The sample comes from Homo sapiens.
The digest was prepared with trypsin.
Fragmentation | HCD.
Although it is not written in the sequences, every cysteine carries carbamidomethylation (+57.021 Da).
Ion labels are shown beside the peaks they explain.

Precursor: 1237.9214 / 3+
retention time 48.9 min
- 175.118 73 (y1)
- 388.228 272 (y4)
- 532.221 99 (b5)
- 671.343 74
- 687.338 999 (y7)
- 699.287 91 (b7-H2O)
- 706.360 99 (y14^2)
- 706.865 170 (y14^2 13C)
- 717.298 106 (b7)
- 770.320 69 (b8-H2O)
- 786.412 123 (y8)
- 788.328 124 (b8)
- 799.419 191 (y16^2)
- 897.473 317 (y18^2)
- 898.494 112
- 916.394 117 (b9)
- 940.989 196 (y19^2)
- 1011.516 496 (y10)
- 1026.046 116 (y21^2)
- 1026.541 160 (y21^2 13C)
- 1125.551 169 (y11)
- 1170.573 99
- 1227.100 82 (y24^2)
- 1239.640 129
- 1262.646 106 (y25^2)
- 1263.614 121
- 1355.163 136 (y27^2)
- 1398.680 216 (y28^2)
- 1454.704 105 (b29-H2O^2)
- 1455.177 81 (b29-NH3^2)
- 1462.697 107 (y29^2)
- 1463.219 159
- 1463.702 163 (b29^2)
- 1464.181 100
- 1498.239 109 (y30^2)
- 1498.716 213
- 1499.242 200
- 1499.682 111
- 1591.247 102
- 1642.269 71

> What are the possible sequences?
{"ATEETGQAQSGQANCQGLSPVSVASKNPQVPSDGGVR": "confident"}

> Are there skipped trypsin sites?
1 skipped, after K26.

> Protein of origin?
Zinc finger transcription factor Trps1 (TRPS1, Q9UHF7), residues 160 to 196.

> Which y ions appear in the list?
y1, y4, y7, y8, y10, y11, y14, y16, y18, y19, y21, y24, y25, y27, y28, y29 and y30.

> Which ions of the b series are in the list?
b5, b7, b8, b9 and b29.